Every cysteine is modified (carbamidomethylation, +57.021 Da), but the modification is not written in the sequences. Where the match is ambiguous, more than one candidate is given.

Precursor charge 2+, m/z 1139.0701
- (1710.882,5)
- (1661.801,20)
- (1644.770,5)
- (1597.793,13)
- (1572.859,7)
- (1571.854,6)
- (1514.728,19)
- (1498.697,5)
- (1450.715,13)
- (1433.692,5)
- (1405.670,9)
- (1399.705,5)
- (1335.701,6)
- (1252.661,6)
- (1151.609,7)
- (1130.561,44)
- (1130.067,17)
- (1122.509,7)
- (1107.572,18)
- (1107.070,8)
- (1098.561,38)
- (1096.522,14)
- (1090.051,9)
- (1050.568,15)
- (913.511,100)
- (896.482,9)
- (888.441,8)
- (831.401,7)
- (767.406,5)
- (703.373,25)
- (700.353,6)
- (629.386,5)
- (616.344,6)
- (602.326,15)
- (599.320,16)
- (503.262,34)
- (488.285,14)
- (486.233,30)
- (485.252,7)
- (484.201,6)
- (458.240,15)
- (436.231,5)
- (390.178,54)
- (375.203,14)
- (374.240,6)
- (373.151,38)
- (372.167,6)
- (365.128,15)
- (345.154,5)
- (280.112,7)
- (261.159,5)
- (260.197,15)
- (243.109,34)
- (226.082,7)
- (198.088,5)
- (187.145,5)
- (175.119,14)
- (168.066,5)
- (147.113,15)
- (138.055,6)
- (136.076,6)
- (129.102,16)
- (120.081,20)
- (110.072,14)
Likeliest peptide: QNFLLFDM(+15.99)TTHPLTNNNIK
P(correct): 0.99
Formula: C101H157N27O31S
Monoisotopic mass: 2276.1260 Da
Explained intensity: 76%
Bonds covered: 16 of 18
Protein match: Golgi phosphoprotein 3 (GOLPH3, Q9H4A6)
Taxon: Homo sapiens
Measured neutral mass: 2276.126 Da
Assignments: immonium H 110.072, immonium F 120.081, y1-H2O 129.102, y1 147.113, b2-NH3 226.082, b2 243.109, y2 260.197, int FL 261.159, b3-H2O 372.167, b3-NH3 373.151, y3 374.240, int NFL 375.203, b3 390.178, b4-H2O 485.252, b4-NH3 486.233, y4 488.285, b4 503.262, b5-NH3 599.320, y5 602.326, b5 616.344, y12(2+) 700.353, y6 703.373, y14(2+) 831.401, y8-NH3 896.482, y8 913.511, y9 1050.568, prec-CH4SO(2+) 1107.070, prec-CH4SO(2+) isotope 1107.572, prec-H2O(2+) 1130.067, prec-NH3(2+) 1130.561, y10 1151.609, y11 1252.661, y12-CH4SO 1335.701, y12 1399.705, y13 1514.728, y14-CH4SO 1597.793, y14-NH3 1644.770, y14 1661.801, y15-CH4SO 1710.882

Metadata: The analysed material came from Homo sapiens. Conditions of this sample: material: bladder tissue; method: LC-MS/MS, Q Exactive HF. The proteins were cleaved with trypsin. Fragmentation = HCD.